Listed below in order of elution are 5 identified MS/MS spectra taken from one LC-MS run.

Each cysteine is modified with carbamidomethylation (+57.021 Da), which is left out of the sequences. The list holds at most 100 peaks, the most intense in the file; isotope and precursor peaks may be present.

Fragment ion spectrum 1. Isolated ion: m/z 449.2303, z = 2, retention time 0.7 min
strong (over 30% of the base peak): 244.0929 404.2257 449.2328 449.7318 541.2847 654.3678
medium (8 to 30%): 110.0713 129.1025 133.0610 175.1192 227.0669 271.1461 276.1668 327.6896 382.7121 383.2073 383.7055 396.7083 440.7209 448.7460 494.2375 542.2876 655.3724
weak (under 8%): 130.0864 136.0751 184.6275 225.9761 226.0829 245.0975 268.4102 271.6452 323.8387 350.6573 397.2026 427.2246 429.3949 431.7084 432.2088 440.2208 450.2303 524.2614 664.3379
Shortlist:
1) DQIHQTR, 99%
Marked peaks:
110.07,imm(H)
175.12,y(1)
226.08,b(2)-H2O
227.07,b(2)-NH3
244.09,b(2)
245.10,b(2) M+1
271.15,y(4)^2
271.65,y(4)^2 M+1
276.17,y(2)
327.69,y(5)^2
382.71,y(6)-H2O^2
383.21,y(6)-NH3^2
383.71,y(6)-NH3^2 M+1
404.23,y(3)
440.22,p-H2O^2
440.72,p-NH3^2
449.23,p^2
449.73,p^2 M+1
450.23,p^2 M+2
494.24,b(4)
524.26,y(4)-NH3
541.28,y(4)
542.29,y(4) M+1
654.37,y(5)
655.37,y(5) M+1

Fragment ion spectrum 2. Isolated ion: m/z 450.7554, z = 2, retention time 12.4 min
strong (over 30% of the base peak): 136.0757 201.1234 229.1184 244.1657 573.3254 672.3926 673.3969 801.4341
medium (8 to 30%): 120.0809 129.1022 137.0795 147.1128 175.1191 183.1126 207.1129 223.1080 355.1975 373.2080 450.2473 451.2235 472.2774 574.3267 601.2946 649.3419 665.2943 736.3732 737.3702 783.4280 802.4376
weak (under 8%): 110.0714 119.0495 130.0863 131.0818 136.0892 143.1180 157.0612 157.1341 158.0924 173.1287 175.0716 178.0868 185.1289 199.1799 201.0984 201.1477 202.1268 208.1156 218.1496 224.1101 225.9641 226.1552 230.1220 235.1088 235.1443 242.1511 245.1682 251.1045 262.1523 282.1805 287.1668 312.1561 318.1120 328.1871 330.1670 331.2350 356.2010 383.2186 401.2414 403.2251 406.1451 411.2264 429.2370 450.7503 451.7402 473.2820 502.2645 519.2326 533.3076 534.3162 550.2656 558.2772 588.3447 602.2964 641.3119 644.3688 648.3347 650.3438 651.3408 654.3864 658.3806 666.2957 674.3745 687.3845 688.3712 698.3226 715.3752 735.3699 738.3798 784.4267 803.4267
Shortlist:
1) VEVTVEPK, 99%
Marked peaks:
129.10,y(1)-H2O
130.09,y(1)-NH3
147.11,y(1)
201.12,a(2)
202.13,a(2) M+1
226.16,y(2)-H2O
229.12,b(2)
230.12,b(2) M+1
244.17,y(2)
245.17,y(2) M+1
287.17,y(5)^2
312.16,EVT-H2O internal
328.19,b(3)
330.17,EVT internal
355.20,y(3)-H2O
356.20,y(3)-H2O M+1
373.21,y(3)
401.24,a(4)
411.23,b(4)-H2O
429.24,b(4)
472.28,y(4)
473.28,y(4) M+1
573.33,y(5)
574.33,y(5) M+1
654.39,y(6)-H2O
672.39,y(6)
673.40,y(6) M+1
783.43,y(7)-H2O
784.43,y(7)-H2O M+1
801.43,y(7)
802.44,y(7) M+1

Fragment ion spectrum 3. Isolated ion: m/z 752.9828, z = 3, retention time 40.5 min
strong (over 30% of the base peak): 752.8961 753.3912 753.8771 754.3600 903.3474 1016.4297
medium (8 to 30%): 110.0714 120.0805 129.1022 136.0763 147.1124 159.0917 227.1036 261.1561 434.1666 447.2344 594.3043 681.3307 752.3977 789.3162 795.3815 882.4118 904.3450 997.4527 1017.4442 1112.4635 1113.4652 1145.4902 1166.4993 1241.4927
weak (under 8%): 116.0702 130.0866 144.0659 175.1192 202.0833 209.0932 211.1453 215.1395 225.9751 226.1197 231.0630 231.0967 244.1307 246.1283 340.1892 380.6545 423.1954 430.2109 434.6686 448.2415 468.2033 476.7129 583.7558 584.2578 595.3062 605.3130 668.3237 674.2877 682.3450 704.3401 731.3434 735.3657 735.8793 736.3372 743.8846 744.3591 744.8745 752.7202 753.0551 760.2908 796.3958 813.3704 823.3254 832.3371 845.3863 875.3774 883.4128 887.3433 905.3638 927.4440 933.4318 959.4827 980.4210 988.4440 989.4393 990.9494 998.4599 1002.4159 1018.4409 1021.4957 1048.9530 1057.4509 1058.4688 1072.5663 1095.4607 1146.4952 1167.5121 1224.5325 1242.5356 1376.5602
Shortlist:
1) (+42.01)-TTEYHDNIEDDSNSFWNK, 99%
Marked peaks:
110.07,imm(H)
116.07,a(1)
120.08,imm(F)
129.10,y(1)-H2O
130.09,y(1)-NH3
136.08,imm(Y)
144.07,b(1)
147.11,y(1)
159.09,imm(W)
202.08,SN internal
227.10,b(2)-H2O
231.06,DD internal
231.10,TE internal
244.13,y(2)-NH3
261.16,y(2)
430.21,y(3)-NH3
447.23,y(3)
448.24,y(3) M+1
594.30,y(4)
595.31,y(4) M+1
674.29,b(5)
681.33,y(5)
789.32,b(6)
795.38,y(6)
823.33,b(14)-H2O^2
832.34,b(14)^2
882.41,y(7)
883.41,y(7) M+1
903.35,b(7)
904.35,b(7) M+1
980.42,y(8)-NH3
988.44,a(8)
989.44,a(8) M+1
997.45,y(8)
998.46,y(8) M+1
1016.43,b(8)
1057.45,y(17)^2
1095.46,y(9)-NH3
1112.46,y(9)
1113.47,y(9) M+1
1145.49,b(9)
1146.50,b(9) M+1
1241.49,y(10)

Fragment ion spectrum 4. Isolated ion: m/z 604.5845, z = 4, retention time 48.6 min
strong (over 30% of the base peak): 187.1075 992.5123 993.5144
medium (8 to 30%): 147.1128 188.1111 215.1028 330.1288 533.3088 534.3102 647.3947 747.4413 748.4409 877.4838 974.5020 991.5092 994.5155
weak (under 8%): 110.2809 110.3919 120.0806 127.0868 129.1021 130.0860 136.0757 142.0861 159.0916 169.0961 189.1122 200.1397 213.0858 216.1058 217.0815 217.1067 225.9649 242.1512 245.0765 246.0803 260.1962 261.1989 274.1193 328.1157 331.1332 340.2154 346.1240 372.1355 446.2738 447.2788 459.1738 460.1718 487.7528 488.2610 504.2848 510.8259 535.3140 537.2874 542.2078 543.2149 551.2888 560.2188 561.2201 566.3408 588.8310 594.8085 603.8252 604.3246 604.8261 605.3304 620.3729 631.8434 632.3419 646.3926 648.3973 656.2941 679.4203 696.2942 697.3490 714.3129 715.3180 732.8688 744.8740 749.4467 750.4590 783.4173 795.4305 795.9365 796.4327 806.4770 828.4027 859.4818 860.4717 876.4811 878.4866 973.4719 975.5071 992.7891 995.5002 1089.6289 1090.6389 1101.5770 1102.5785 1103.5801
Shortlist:
1) RPVVNLM(+15.99)GDEAKPSVSVVNIFK, 90%
Marked peaks:
120.08,imm(F)
129.10,y(1)-H2O
130.09,y(1)-NH3
147.11,y(1)
340.22,b(6)^2
504.28,y(4)-NH3
537.29,b(15)^3
566.34,b(5)
620.37,y(5)
679.42,b(6)
795.43,y(15)^2
795.94,y(15)^2 M+1
796.43,y(15)^2 M+2
806.48,y(7)
1089.63,y(10)
1090.64,y(10) M+1
Likely interfering peptide: DVDETISWIK, 2+, precursor 603.30. Ions: b(2) 215.10, y(2) 260.20, b(3) 330.13, y(3) 446.27, b(4) 459.17, y(4) 533.31, b(5) 560.22, y(5) 646.39, y(6) 747.44, y(7) 876.48, y(8) 991.51

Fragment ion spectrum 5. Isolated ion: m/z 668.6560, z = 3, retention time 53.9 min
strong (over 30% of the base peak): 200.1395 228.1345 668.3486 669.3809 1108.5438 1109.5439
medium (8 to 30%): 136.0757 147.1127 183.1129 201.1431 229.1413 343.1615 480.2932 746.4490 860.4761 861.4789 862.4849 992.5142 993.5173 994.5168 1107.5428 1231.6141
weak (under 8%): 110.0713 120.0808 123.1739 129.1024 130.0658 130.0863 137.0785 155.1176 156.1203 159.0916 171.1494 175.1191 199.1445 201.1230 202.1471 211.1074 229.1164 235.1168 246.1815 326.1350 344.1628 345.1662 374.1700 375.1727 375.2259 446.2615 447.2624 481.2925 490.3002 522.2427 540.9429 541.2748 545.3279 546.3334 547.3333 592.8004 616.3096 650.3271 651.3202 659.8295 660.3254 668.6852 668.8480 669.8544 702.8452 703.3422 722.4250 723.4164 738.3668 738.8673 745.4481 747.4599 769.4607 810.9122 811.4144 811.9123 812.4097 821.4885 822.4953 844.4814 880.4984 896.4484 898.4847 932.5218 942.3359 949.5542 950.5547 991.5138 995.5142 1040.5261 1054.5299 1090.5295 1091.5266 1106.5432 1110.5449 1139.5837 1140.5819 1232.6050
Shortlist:
1) YNDM(+15.99)SEWLQVELPHVK, 90%
Marked peaks:
110.07,imm(H)
129.10,y(1)-H2O
130.09,y(1)-NH3
136.08,imm(Y)
137.08,imm(Y) M+1
147.11,y(1)
159.09,imm(W)
246.18,y(2)
480.29,y(4)
481.29,y(4) M+1
722.43,y(6)
821.49,y(7)
822.50,y(7) M+1
932.52,y(8)-NH3
942.34,b(7)
949.55,y(8)
950.55,y(8) M+1
Likely interfering peptide: NLDMDSIVAEVK, 2+, precursor 667.34. Ions: b(2) 228.13, b(3) 343.16, y(3) 375.23, y(4) 446.26, y(5) 545.33, y(7) 745.45, y(8) 860.48, y(9) 991.51, y(10) 1106.54

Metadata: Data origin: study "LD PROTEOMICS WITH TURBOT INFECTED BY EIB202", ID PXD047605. Sampled organism(s): Scophthalmus maximus. For digestion, trypsin was used. Mass spectrometer: Q Exactive HF. Fragmentation method: HCD.